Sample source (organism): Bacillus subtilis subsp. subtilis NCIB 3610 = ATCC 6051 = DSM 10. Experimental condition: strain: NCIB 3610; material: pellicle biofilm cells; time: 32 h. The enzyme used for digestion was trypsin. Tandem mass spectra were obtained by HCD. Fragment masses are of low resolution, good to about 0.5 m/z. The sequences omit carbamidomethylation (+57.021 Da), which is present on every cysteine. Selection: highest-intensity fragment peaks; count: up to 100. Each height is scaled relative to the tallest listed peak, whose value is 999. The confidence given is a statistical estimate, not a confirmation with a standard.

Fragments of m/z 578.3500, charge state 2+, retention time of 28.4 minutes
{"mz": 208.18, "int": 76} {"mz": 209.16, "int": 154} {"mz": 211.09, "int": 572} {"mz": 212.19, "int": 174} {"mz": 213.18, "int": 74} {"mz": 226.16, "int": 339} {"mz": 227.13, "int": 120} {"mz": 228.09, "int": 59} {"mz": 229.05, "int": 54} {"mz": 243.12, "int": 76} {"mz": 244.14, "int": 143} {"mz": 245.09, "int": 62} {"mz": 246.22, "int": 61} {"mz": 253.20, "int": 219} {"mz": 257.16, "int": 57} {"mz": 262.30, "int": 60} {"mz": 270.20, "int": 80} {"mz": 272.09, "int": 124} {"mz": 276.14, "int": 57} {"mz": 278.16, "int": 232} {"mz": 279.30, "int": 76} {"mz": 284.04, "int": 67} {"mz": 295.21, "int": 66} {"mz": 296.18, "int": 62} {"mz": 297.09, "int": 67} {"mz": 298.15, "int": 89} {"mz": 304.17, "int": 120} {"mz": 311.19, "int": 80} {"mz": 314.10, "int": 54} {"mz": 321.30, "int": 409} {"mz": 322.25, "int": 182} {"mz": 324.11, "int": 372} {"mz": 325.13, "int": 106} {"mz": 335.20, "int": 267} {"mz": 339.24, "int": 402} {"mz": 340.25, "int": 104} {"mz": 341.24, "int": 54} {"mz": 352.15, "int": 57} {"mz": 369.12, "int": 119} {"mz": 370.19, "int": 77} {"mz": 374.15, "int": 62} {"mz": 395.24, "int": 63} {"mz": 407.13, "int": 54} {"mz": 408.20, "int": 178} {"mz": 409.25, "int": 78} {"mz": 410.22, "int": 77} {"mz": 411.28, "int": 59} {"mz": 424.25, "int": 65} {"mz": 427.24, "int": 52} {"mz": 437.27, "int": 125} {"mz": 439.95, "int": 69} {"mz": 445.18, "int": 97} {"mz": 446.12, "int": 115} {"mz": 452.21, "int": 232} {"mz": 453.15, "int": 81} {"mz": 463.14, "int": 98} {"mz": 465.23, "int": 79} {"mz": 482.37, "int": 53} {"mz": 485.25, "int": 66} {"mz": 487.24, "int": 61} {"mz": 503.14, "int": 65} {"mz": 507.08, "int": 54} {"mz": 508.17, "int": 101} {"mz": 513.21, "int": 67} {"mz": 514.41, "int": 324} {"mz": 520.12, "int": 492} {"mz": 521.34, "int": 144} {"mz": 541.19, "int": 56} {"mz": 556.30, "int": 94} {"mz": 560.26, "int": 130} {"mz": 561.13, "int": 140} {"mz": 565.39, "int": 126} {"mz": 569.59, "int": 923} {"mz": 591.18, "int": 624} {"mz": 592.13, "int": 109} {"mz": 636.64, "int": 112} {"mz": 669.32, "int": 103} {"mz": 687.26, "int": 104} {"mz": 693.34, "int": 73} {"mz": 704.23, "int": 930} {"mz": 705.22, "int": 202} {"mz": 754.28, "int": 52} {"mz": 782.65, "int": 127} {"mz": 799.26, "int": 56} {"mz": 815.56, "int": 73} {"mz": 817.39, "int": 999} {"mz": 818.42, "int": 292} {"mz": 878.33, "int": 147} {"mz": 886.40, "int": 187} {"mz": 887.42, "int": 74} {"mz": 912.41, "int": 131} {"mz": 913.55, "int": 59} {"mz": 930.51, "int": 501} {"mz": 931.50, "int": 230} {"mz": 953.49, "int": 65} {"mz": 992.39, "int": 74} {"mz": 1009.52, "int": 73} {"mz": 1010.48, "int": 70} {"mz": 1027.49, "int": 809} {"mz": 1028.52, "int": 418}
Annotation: 208.18 = b2-H2O; 209.16 = b2-NH3; 226.16 = b2; 278.16 = y2; 311.19 = a3; 321.30 = b3-H2O; 335.20 = y3; 339.24 = b3; 424.25 = a4; 445.18 = y4-H2O; 446.12 = y4-NH3; 452.21 = b4; 453.15 = b4 13C; 463.14 = y4; 503.14 = y5-NH3; 514.41 = y10^2; 520.12 = y5; 565.39 = b5; 569.59 = prec-H2O^2; 591.18 = y6; 592.13 = y6 13C; 687.26 = y7-NH3; 693.34 = b7; 704.23 = y7; 705.22 = y7 13C; 817.39 = y8; 818.42 = y8 13C; 878.33 = b9; 930.51 = y9; 931.50 = y9 13C; 1009.52 = b10; 1027.49 = y10; 1028.52 = y10 13C
Top candidate: KPIILAGQGMK
Match probability: 0.99
PTMs: none
Molecular formula: C52H94N14O13S
Theoretical neutral mass: 1154.6846 Da
Precursor error: +0.8 ppm
Bond coverage: 10 of 10
Taxon: Bacillus subtilis